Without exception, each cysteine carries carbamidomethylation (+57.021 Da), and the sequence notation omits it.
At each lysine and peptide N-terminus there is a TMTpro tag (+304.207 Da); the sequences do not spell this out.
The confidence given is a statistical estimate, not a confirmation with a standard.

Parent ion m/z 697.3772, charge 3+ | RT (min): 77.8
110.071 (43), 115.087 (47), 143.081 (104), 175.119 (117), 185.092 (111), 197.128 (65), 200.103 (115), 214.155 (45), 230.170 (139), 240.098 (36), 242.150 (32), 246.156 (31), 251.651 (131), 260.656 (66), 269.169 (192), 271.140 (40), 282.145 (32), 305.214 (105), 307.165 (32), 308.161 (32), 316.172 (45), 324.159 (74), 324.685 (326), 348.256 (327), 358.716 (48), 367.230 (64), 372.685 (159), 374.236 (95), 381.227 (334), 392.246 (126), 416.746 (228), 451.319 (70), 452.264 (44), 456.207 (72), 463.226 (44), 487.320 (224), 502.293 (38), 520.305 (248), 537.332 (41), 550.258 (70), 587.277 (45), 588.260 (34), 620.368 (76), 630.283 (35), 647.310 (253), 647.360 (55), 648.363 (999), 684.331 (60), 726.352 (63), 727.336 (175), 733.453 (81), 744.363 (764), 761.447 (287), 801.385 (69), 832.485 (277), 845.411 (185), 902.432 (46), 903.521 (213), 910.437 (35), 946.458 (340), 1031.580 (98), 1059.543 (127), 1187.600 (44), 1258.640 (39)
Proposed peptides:
* SQQIAAQLTTPPSSNSR | 99%
Mods: only the fixed ones
Molecular formula: C81[13C]7H149N25[15N]2O31
Monoisotopic mass: 2089.1088 Da
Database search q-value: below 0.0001
Protein: Synaptopodin (SYNPO, Q8N3V7)
Position in protein: 153-169
Annotation: b3 (648.363) | y7 (744.363) | y9 (946.458) | b4 (761.447) | b5 (832.485) | y6 (647.310) | b2 (520.305) | b6 (903.521) | y8 (845.411) | y7-NH3 (727.336) | y7++ (372.685) | y10 (1059.543) | b1 (392.246) | y1 (175.119) | internal AQ (200.103) | internal PS (185.092) | tag ion (305.214) | internal AA (143.081) | b7 (1031.580) | a4 (733.453) | a3 (620.368) | y6++ (324.159) | y5 (550.258) | y7-H2O (726.352) | internal AA-CO (115.087) | internal QI-CO (214.155) | y4 (463.226) | y11 (1187.600) | internal AAQ (271.140) | y12 (1258.640) | b2-H2O (502.293) | y6-NH3 (630.283) | internal PPS (282.145) | internal QI (242.150)

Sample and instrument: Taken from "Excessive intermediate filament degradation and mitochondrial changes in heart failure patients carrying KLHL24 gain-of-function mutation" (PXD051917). Origin (species): Homo sapiens. Proteolysis: trypsin. Mass spectrometer: Orbitrap Exploris 480. Fragmentation method: HCD.